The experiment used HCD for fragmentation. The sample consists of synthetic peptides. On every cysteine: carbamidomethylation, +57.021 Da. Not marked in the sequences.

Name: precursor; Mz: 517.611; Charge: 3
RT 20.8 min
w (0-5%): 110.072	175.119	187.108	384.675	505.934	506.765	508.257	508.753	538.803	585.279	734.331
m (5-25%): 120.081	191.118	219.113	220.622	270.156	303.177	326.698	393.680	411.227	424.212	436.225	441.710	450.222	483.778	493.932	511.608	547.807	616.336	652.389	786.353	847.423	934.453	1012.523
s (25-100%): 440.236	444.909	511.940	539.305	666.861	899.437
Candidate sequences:
* AFTHQSNLIVHQR: confident, 99%
Molecular formula: C68H107N23O19; Matched intensity: 91%; Measured neutral mass: 1549.811 Da; Stretches of unproven order: S6-N7
Ions assigned: 110.072 imm(H), 120.081 imm(F), 175.119 y1, 191.118 a2, 219.113 b2, 220.622 y3++, 270.156 y4++, 303.177 y2, 326.698 y5++, 384.675 b7-H2O++, 393.680 b7++, 411.227 y10+++, 440.236 y3, 441.710 b8-NH3++, 444.909 y11+++, 450.222 b8++, 483.778 y8++, 493.932 y12+++, 506.765 b9++, 511.608 precursor-H2O+++, 511.940 precursor-NH3+++, 538.803 y9-H2O++, 539.305 y4, 547.807 y9++, 585.279 b5, 616.336 y10++, 652.389 y5, 666.861 y11++, 786.353 b7, 899.437 b8, 1012.523 b9